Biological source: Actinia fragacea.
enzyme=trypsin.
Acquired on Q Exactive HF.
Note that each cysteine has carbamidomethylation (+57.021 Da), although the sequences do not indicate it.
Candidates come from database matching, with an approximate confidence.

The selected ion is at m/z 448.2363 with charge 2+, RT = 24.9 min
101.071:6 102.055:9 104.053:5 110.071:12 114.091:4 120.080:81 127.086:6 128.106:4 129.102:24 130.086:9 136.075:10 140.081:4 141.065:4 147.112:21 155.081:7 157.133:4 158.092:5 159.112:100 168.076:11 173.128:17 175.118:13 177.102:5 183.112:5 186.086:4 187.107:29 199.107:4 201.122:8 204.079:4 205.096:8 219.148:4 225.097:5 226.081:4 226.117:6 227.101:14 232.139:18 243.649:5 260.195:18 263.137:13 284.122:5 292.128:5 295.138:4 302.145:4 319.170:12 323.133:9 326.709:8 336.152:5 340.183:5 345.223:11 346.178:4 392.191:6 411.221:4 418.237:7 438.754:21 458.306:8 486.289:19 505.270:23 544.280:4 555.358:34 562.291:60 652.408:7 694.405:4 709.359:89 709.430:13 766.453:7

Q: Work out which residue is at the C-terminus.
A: R = arginine.

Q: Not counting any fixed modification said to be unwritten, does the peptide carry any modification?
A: No, none.

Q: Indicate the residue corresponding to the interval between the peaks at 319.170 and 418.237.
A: A difference of 99.067 is observed; it matches valine (V), residue mass 99.068.

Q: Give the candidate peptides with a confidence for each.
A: SVFGSVSGR
Reliability: 99%

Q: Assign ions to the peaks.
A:
175.118 y1
232.139 y2
319.170 y3
418.237 y4
505.270 y5
562.291 y6
709.359 y7
187.107 b2
158.092 y1-NH3
302.145 y3-NH3
544.280 y6-H2O
346.178 y7-H2O++
159.112 a2
177.102 int. FG-CO
205.096 int. FG
292.128 int. FGS
120.080 immonium F

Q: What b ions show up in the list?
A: b2.

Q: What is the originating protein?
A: Dynein axonemal intermediate chain 4 (LOC116303703, A0A6P8IQF8, Actinia tenebrosa), residues 161 to 169.

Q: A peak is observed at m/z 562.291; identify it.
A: The peak at m/z 562.291 is y6: the last 6 residues (GSVSGR), charge 1+.